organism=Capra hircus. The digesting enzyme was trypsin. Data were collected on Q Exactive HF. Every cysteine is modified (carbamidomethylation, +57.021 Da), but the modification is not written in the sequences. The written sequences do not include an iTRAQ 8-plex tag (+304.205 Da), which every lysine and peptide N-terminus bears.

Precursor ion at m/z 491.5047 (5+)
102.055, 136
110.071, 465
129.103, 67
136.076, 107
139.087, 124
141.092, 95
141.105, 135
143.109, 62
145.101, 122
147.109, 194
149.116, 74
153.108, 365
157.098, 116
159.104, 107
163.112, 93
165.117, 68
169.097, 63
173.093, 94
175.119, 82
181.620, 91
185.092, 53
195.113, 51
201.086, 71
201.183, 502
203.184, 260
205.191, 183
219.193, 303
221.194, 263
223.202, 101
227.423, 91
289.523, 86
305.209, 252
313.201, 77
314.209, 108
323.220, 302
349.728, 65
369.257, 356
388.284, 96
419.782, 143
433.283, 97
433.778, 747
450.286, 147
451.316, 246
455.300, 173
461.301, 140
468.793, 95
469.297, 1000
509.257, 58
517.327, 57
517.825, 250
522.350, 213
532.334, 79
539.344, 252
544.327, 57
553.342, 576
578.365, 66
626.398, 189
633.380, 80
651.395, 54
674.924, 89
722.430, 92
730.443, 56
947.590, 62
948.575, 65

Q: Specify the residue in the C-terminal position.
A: K (lysine).

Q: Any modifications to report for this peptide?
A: No.

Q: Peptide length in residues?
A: Residues: 12.

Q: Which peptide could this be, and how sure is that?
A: KEAPAPPKAEAK, near certain

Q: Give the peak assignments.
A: 102.055: imm(E), 305.209: cleaved tag, 369.257: b1++, 433.778: b2++, 450.286: y7+++, 451.316: y1, 469.297: b3++, 517.825: b4++, 522.350: y2, 553.342: b5++, 626.398: y6++, 633.380: y3-H2O, 651.395: y3, 674.924: y7++, 722.430: y4

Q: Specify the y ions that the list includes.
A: y1, y2, y3, y4, y6 and y7.